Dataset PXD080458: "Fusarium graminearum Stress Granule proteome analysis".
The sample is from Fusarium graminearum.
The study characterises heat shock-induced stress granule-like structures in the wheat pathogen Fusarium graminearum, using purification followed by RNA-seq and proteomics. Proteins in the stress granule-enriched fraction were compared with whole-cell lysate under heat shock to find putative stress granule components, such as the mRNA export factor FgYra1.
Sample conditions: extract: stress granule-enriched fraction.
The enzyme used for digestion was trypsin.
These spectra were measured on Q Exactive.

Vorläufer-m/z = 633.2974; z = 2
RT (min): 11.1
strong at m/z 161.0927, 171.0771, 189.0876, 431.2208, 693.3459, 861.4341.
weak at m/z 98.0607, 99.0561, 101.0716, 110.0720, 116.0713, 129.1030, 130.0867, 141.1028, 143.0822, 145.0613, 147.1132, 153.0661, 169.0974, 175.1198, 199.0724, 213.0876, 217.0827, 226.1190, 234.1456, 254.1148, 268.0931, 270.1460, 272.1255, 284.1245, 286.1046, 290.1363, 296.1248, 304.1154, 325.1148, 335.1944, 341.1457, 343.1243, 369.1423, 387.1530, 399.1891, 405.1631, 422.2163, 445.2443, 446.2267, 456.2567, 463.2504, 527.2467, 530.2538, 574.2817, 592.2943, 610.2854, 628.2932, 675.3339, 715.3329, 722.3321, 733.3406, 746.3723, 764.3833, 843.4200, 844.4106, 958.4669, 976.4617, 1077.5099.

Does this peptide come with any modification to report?
Negative.

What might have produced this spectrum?
TSTDPATEQTSK - 99%

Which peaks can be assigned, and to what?
imm(Q) = 101.0716, y1-H2O = 129.1030, y1-NH3 = 130.0867, internal PA-CO = 141.1028, y1 = 147.1132, a2 = 161.0927, internal PA = 169.0974, b2-H2O = 171.0771, b2 = 189.0876, internal TD-H2O = 199.0724, internal DP = 213.0876, internal TD = 217.0827, y2 = 234.1456, internal PAT = 270.1460, b3-H2O = 272.1255, internal DPA = 284.1245, internal STD-H2O = 286.1046, b3 = 290.1363, internal STD = 304.1154, y3 = 335.1944, b4-H2O = 387.1530, internal PATE = 399.1891, b4 = 405.1631, y8-H2O++ = 422.2163, y8++ = 431.2208, y4-H2O = 445.2443, y4-NH3 = 446.2267, y4 = 463.2504, internal PATEQ = 527.2467, y10-H2O++ = 530.2538, y5-H2O = 574.2817, y5 = 592.2943, internal PATEQT = 628.2932, y6-H2O = 675.3339, y6 = 693.3459, y7-H2O = 746.3723, y7 = 764.3833, y8-H2O = 843.4200, y8-NH3 = 844.4106, y8 = 861.4341, y9 = 976.4617, y10 = 1077.5099

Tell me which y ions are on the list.
y1, y2, y3, y4, y5, y6, y7, y8, y9 and y10.